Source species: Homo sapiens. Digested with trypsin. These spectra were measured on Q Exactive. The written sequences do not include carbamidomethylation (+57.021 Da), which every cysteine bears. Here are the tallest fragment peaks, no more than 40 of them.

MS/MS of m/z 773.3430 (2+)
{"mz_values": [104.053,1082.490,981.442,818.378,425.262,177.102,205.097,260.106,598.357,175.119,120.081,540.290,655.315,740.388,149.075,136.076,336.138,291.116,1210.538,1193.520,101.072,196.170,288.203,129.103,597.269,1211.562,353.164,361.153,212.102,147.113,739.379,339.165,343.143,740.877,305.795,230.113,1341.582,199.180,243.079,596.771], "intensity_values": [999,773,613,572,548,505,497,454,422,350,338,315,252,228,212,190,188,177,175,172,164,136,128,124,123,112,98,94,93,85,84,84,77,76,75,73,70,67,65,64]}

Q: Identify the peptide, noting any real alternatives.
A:
* GFMQTYYDDHLR (prob. 0.99)

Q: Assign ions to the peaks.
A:
101.072 → immonium Q
104.053 → immonium M
120.081 → immonium F
136.076 → immonium Y
175.119 → y1
177.102 → a2
205.097 → b2
212.102 → QT-H2O internal
230.113 → QT internal
260.106 → MQ internal
288.203 → y2
336.138 → b3
343.143 → MQT-H2O internal
361.153 → MQT internal
425.262 → y3
540.290 → y4
596.771 → y9-H2O^2
597.269 → y9-NH3^2
655.315 → y5
818.378 → y6
981.442 → y7
1082.490 → y8
1193.520 → y9-NH3
1210.538 → y9
1341.582 → y10